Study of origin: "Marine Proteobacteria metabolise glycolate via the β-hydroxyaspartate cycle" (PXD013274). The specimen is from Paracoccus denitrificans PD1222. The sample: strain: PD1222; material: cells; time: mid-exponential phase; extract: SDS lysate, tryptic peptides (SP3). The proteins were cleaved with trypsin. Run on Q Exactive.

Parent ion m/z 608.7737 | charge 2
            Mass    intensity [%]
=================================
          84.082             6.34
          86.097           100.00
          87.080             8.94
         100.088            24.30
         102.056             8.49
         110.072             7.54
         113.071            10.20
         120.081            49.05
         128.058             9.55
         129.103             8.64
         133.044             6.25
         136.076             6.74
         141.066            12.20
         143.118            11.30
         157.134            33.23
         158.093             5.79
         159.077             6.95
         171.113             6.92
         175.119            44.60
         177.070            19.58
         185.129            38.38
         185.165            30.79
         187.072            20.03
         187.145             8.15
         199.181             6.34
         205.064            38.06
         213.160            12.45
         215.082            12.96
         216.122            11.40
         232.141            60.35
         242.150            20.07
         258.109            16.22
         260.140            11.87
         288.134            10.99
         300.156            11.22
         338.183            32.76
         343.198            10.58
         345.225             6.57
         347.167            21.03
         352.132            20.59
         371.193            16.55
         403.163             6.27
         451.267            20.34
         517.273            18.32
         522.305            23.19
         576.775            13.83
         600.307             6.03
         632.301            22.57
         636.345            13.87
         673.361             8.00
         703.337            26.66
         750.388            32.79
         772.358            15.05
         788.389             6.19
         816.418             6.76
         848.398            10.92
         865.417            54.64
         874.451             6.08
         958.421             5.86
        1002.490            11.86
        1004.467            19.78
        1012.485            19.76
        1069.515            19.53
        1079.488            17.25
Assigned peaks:
175.119  y1
338.183  y2
451.267  y3
522.305  y4
636.345  y5
750.388  y6
865.417  y7
1012.485  y8
1069.515  y9
205.064  b2
352.132  b3
158.093  y1-NH3
848.398  y7-NH3
141.066  b2-CH4SO
288.134  b3-CH4SO
403.163  b4-CH4SO
177.070  a2
576.775  precursor-CH4SO^2
157.134  AL-CO internal
185.129  AL internal
86.097  immonium L/I
120.081  immonium F
136.076  immonium Y
ID: M[+15.9949]GFDNNALYR, 99%
Calculated mass: 1215.5343 Da
Precursor mass error: -1.2 ppm
Intensity explained: 53%
Backbone bonds with an ion: 9 of 9
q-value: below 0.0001
Protein match: Succinate--CoA ligase [ADP-forming] subunit beta (sucC, A1AZH7)
Stretches of unproven order: none